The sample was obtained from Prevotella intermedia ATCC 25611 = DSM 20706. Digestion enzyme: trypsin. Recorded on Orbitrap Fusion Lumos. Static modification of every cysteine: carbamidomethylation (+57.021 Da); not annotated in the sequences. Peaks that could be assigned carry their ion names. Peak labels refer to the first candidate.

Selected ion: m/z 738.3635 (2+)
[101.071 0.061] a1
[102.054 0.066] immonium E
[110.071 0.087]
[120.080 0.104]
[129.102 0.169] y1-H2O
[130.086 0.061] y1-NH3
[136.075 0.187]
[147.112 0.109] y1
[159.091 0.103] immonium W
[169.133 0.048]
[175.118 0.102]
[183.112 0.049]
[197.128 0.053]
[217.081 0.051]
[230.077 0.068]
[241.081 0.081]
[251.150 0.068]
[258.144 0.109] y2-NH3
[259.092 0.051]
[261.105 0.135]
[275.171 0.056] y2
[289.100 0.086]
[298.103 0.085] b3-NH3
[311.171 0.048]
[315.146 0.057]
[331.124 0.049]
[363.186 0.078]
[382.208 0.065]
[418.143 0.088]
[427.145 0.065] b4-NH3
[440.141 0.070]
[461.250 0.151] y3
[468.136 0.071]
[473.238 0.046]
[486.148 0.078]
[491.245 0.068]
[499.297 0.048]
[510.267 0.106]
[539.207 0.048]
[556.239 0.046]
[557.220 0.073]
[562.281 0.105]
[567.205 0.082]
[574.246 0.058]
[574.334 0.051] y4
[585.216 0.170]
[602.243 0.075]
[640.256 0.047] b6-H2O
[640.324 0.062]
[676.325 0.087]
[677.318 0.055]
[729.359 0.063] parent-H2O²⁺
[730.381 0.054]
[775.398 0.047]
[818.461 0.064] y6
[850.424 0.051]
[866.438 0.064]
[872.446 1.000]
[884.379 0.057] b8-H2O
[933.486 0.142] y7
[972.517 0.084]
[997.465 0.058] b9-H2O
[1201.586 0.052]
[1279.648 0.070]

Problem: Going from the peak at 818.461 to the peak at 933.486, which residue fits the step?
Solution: Observed difference: 115.025. Matching residue: aspartate (D). Residue mass: 115.027.

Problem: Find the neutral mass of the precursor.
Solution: It is 1474.712 Da, since (m/z − 1.00728) × 2 gives that value.

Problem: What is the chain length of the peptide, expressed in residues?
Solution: Peptide length = 12 residues.

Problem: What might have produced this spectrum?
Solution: QGEEVDLMIWQK (very strong, 99%)

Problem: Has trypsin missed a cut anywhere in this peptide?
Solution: Missed sites: 0.